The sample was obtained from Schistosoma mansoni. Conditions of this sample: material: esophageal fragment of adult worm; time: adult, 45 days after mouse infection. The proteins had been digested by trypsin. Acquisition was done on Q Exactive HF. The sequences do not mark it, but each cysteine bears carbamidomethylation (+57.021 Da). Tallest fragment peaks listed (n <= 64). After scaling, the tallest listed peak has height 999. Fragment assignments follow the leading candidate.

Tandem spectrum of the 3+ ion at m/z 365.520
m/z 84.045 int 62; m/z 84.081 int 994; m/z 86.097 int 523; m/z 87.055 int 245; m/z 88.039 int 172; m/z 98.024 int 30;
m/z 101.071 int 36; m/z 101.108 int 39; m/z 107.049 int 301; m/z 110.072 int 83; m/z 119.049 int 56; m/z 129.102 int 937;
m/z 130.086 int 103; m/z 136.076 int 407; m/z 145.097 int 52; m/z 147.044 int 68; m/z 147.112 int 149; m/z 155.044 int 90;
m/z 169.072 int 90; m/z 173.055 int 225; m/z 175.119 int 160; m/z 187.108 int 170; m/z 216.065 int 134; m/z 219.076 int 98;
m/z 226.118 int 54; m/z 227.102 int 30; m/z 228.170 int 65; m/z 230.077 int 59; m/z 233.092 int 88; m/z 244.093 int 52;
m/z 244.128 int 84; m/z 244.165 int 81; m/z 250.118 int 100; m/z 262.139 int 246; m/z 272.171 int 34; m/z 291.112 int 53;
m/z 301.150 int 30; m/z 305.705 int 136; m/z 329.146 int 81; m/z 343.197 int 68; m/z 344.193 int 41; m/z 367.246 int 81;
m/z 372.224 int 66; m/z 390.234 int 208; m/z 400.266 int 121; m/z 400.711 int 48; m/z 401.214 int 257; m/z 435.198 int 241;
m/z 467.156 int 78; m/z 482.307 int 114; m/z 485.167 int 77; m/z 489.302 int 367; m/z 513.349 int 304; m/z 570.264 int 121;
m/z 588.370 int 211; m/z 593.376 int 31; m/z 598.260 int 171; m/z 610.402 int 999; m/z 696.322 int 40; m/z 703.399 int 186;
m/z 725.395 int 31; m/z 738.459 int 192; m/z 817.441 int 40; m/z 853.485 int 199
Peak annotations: y1 +K = 147.11 | y2 +D = 262.14 | y3 +K = 390.23 | y4 +V = 489.30 | y5 +V = 588.37 | y6 +D = 703.40 | y7 +N = 817.44 | y1-18 = 129.10 | y1-17 = 130.09 | y2-18 = 244.13 | y3-18 = 372.22 | y3-17^2+ = 187.11 | y6-18^2+ = 343.20 | y7-17^2+ = 400.71 | a1 = 87.06 | a2 = 250.12 | internal NDV = 329.15 | imm. K-17 = 84.08 | imm. D = 88.04 | imm. K = 101.11 | imm. Y = 136.08
Likeliest peptide: NYNDVVKDK
Conf.: 99%
Modifications: none
Matched intensity: 46%
Backbone bonds with an ion: 7 of 8
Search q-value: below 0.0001
Observed mass: 1093.538 Da
Probable second peptide in the scan: LKDGAPLRPK (3+, m/z 365.56): y2 = 244.17 | y3 = 400.27 | y4 = 513.35 | y5 = 610.40 | y7 = 738.46 | y8 = 853.49